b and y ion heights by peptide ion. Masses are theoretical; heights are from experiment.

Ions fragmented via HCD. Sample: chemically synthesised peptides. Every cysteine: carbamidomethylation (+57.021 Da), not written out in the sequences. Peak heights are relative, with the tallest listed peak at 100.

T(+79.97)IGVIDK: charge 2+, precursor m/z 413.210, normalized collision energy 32
[147.113,20] = y1,
[262.140,39] = y2,
[322.703,10] = y6++,
[375.224,28] = y3,
[474.292,12] = y4,
[531.314,100] = y5,
[644.398,37] = y6

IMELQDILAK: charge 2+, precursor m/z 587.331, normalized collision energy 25
[147.113,5] = y1,
[218.150,7] = y2,
[245.132,39] = b2,
[331.234,7] = y3,
[374.174,21] = b3,
[444.318,4] = y4,
[465.269,2] = y8++,
[487.258,4] = b4,
[530.789,15] = y9++,
[559.345,9] = y5,
[615.317,1] = b5,
[687.404,21] = y6,
[730.344,2] = b6,
[800.488,30] = y7,
[843.428,2] = b7,
[929.530,100] = y8,
[956.512,1] = b8,
[1060.571,26] = y9

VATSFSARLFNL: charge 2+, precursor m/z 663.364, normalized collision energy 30
[132.102,8] = y1,
[171.113,78] = b2,
[246.145,26] = y2,
[272.160,19] = b3,
[393.213,5] = y3,
[484.272,4] = y8++,
[662.398,12] = y5,
[733.436,25] = y6,
[820.468,100] = y7,
[933.515,12] = b9,
[967.536,62] = y8,
[1054.568,61] = y9,
[1080.584,32] = b10,
[1155.616,60] = y10,
[1194.627,5] = b11,
[1226.653,17] = y11

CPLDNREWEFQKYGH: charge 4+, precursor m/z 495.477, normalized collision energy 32
[156.077,89] = y1,
[213.098,49] = y2,
[252.632,7] = y4++,
[258.091,9] = b2,
[316.661,3] = y5++,
[371.175,27] = b3,
[376.162,71] = y3,
[390.195,32] = y6++,
[454.717,3] = y7++,
[486.202,33] = b4,
[498.569,100] = y11+++,
[504.257,67] = y4,
[536.237,13] = b8++,
[536.911,45] = y12+++,
[547.756,6] = y8++,
[574.606,68] = y13+++,
[600.759,47] = b9++,
[606.957,97] = y14+++,
[632.315,24] = y5,
[674.293,8] = b10++,
[690.328,4] = y10++,
[738.322,6] = b11++,
[747.350,18] = y11++,
[779.383,28] = y6,
[804.863,51] = y12++,
[861.405,32] = y13++,
[885.388,4] = b7,
[908.426,8] = y7,
[1071.468,4] = b8,
[1200.510,6] = b9

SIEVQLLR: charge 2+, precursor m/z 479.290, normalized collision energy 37
[175.119,28] = y1,
[201.123,42] = b2,
[288.203,10] = y2,
[330.166,8] = b3,
[401.287,14] = y3,
[529.346,28] = y4,
[628.414,43] = y5,
[757.457,100] = y6

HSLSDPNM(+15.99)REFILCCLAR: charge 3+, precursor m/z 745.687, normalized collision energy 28
[175.119,7] = y1,
[225.098,37] = b2,
[338.182,5] = b3,
[540.241,54] = b5,
[722.338,2] = b12++,
[792.385,2] = y6,
[848.410,100] = y13++,
[905.923,2] = y14++,
[949.440,12] = y15++,
[1005.982,27] = y16++,
[1049.498,32] = y17++,
[1054.474,5] = b9

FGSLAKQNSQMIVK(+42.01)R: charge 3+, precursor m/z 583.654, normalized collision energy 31
[175.119,13] = y1,
[205.097,35] = b2,
[222.650,1] = y3++,
[279.192,6] = y4++,
[292.129,22] = b3,
[344.712,1] = y5++,
[345.224,18] = y2,
[405.213,2] = b4,
[423.727,2] = b8++,
[444.293,74] = y3,
[467.243,10] = b9++,
[476.250,6] = b5,
[531.272,6] = b10++,
[557.377,78] = y4,
[596.793,1] = b11++,
[604.345,2] = b6,
[637.356,23] = y10++,
[672.874,39] = y11++,
[688.417,100] = y5,
[729.417,15] = y12++,
[732.404,7] = b7,
[772.932,29] = y13++,
[801.443,45] = y14++,
[816.476,26] = y6,
[846.447,8] = b8,
[903.508,13] = y7,
[933.479,10] = b9,
[1017.551,20] = y8,
[1061.537,8] = b10,
[1145.609,19] = y9,
[1273.704,2] = y10,
[1344.742,1] = y11

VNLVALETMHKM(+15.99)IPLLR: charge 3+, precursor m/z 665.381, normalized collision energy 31
[175.119,12] = y1,
[214.119,64] = b2,
[327.203,36] = b3,
[426.271,2] = b4,
[498.340,10] = y4,
[512.310,4] = y8++,
[577.830,2] = y9++,
[611.424,4] = y5,
[628.354,10] = y10++,
[692.876,16] = y11++,
[749.418,23] = y12++,
[758.459,6] = y6,
[784.936,100] = y13++,
[834.470,58] = y14++,
[886.554,9] = y7,
[891.012,34] = y15++,
[948.034,11] = y16++,
[1023.613,9] = y8,
[1154.654,3] = y9